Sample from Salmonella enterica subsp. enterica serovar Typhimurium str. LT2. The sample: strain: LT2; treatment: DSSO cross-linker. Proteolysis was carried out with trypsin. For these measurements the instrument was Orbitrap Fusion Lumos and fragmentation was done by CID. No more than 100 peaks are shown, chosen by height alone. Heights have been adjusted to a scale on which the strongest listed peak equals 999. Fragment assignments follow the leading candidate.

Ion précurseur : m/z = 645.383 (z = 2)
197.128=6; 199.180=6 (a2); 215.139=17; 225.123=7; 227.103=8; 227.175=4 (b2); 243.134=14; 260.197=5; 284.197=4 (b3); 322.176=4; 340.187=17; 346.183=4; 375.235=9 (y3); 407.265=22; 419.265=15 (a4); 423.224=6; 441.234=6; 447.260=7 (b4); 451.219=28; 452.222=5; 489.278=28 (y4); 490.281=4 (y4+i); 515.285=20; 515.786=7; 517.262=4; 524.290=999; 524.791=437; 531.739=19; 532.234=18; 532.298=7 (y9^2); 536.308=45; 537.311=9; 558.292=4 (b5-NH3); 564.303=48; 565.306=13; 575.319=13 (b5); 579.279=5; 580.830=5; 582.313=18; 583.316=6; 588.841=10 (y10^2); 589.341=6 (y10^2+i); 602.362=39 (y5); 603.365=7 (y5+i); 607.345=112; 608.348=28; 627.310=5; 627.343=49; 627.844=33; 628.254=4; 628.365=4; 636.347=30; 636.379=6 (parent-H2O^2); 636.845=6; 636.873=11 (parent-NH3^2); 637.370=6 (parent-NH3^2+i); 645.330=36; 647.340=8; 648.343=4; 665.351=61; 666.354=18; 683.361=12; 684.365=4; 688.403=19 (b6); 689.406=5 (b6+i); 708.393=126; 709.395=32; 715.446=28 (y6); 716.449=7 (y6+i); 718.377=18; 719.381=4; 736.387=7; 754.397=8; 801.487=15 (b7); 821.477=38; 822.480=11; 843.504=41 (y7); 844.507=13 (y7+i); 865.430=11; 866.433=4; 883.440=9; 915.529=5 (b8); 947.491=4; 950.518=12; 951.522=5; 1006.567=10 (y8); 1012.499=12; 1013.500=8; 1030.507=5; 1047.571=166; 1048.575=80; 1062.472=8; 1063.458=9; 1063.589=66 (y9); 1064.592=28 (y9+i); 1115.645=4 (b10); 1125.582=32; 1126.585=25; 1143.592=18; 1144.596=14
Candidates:
* LLGYQIINSLR - 0.90
Chemical formula: C59H100N16O16 | Share of listed intensity explained: 13% | Bonds covered: 9 of 10 | Neutral mass: 1288.751 Da | Residues whose order the peaks leave open: S9-L10